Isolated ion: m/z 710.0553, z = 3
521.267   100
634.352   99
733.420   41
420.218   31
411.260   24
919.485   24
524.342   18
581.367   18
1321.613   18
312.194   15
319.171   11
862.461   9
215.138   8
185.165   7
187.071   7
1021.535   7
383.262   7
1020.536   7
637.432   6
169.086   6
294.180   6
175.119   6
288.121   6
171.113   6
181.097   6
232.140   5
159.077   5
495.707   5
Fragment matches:
175.119  y1+
232.140  y2+
319.171  y3+
420.218  y4+
521.267  y5+
634.352  y6+
733.420  y7+
862.461  y8+
919.485  y9+
1020.536  y10+
1321.613  y13+
171.113  b2+
581.367  b6+
159.077  internal TG
187.071  internal GE
215.138  internal TL
288.121  internal GET
294.180  internal IPT-H2O
312.194  internal IPT
411.260  internal PTLV
524.342  internal PTLVI
637.432  internal PTLVIL
1021.535  y10+ 13C
Peptide call: GIPTLVILDGETGEVITTSGR 99%
Mods: none
Elemental formula: C92H158N24O33
Calculated mass: 2127.1423 Da
Precursor mass error: +0.8 ppm
Cleavages seen: 13 of 20
From protein: Thioredoxin domain-containing protein (CHLRE_02g093750v5, A0A2K3E1G0)
Residues: 145-165
Protein's organism: Chlamydomonas reinhardtii
Neutral mass: 2127.144 Da
Residues the ladder does not order: G1-I2, P3-V6, D9-E11

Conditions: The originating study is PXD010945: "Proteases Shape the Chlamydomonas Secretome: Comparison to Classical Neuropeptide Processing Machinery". The sample was sourced from Chlamydomonas reinhardtii. Sample conditions: material: soluble secretome of mating gametes; extract: SDS-PAGE gel slice, tryptic digest. Peptides were generated by digestion with trypsin. Instrument = Orbitrap Fusion.